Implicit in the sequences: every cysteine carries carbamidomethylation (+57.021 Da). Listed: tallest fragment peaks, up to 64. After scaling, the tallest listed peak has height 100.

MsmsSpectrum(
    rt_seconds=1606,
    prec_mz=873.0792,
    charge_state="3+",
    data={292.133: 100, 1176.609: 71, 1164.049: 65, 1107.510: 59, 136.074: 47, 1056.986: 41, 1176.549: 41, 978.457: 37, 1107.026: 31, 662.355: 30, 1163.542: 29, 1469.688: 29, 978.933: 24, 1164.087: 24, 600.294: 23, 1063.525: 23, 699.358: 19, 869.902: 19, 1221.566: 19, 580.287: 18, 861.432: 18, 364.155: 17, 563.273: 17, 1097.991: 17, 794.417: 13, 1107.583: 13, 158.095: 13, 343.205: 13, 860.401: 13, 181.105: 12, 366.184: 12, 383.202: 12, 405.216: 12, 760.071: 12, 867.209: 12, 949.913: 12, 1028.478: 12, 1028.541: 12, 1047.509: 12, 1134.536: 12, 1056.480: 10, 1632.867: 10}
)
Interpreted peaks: 364.155 y3 +GCK; 600.294 y5 +HV; 699.358 y6 +V; 1063.525 y9 +NSY; 1134.536 y10 +A; 1221.566 y11 +S; 1469.688 y13 +FT; 869.902 y16²⁺ +PAT; 949.913 y17²⁺ +C; 978.457 y18²⁺ +G; 1056.480 y20²⁺ +GV; 1107.026 y21²⁺ +T; 1163.542 y22²⁺ +I; 292.133 b2 +YQ; 405.216 b3 +I; 563.273 b5 +TG; 662.355 b6 +V; 1047.509 b10; 861.432 y16-NH3²⁺; 1097.991 y21-H2O²⁺; 136.074 imm. Y; 1107.510 y21²⁺ 13C; 1164.049 y22²⁺ 13C
Best match: YQITGVGCPATFTSANSYVHVGCK
Chance of being right: 0.99
Modifications: only the fixed ones
Chemical formula: C114H173N31O36S2
Theoretical neutral mass: 2616.2101 Da
Error: +2.2 ppm
Matched intensity: 63%
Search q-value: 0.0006
Protein's organism: Opisthorchis viverrini
Residues the ladder does not order: Y1-Q2, P9-A10, F12-T13, N16-Y18, H20-V21, G22-K24

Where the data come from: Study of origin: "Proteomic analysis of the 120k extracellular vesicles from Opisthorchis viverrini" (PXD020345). Material from Opisthorchis viverrini was analysed. Recorded for this sample: material: 120k extracellular vesicles from adult worm excretory/secretory products; medium: RPMI 1640 with 1% glucose; extract: intravesicular cargo proteins (sonication release); fraction: gel slice 4. Protease for the digest: trypsin. Instrument: TripleTOF 6600.